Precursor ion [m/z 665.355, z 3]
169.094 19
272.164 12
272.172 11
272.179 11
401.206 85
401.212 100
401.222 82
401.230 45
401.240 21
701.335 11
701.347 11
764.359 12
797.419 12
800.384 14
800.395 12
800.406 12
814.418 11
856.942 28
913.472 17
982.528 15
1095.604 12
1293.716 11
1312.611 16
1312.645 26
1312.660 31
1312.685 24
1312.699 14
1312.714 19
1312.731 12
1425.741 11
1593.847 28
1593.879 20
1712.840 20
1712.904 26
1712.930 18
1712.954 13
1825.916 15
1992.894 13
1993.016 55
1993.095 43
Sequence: APLPQDRGFLVVQGDPRE
Match probability: 90%
Modified residues: none
Molecular formula: C88H140N26O27
Theoretical neutral mass: 1993.0381 Da
Matched intensity: 31%
Bonds covered: 7 of 17
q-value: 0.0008
Organism: Homo sapiens
Measured neutral mass: 1993.043 Da
Ion assignments:
401.212  y_3
701.335  y_6
800.395  y_7
1712.840  y_15
856.942  y_15^2
1825.916  y_16
913.472  y_16^2
169.094  b_2
982.528  b_9
1095.604  b_10
1293.716  b_12
1593.847  b_15
797.419  b_15^2

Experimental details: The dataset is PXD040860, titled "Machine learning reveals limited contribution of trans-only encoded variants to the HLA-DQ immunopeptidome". Sample origin: Homo sapiens. Recorded for this sample: run type: fraction series; strain: IHW09031; material: HLA-homozygous B lymphoblastoid cells; medium: RPMI with 15% fetal bovine serum and sodium pyruvate; extract: HLA-DQ-bound peptides (SPVL3 antibody affinity eluate); fraction: RP-HPLC fraction 21. No protease digestion was performed before the peptides were measured. Mass spectrometer: TripleTOF 5600.